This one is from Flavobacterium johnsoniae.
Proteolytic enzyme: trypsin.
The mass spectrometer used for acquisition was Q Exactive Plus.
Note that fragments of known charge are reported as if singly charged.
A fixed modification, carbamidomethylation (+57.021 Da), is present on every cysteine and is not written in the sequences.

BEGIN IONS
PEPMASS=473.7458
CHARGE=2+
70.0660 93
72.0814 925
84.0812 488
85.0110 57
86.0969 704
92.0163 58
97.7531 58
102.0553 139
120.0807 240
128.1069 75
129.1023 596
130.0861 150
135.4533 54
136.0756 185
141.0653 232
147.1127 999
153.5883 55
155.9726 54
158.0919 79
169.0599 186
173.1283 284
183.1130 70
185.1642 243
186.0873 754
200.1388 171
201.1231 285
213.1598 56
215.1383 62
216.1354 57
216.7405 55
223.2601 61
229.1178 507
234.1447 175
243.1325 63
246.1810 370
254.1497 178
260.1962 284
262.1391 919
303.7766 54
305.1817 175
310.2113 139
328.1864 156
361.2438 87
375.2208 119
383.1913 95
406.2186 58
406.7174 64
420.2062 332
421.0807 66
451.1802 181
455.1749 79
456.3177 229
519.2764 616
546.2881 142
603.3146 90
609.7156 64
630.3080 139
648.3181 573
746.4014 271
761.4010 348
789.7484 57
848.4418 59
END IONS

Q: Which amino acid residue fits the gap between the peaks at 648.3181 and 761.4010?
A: For a gap of 113.0829, the match is leucine or isoleucine (L/I), with residue mass 113.0841.

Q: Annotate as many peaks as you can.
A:
y1 +K: 147.1127
y2 +S: 234.1447
y3 +A: 305.1817
y4 +D: 420.2062
y5 +V: 519.2764
y6 +E: 648.3181
y7 +L: 761.4010
b2 +AN: 186.0873
y1-H2O: 129.1023
y1-NH3: 130.0861
y2-H2O: 216.1354
y6-H2O: 630.3080
b2-NH3: 169.0599
a2: 158.0919
internal-EV-CO: 201.1231
internal-LE-CO: 215.1383
internal-EV: 229.1178
internal-LE: 243.1325
imm(V): 72.0814
imm(K-NH3): 84.0812
imm(L/I): 86.0969
imm(E): 102.0553

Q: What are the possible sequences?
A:
1. ANLEVDASK (very high, 99%)

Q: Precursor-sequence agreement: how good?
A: Theoretical m/z = 473.7456, thus error = +0.3 ppm.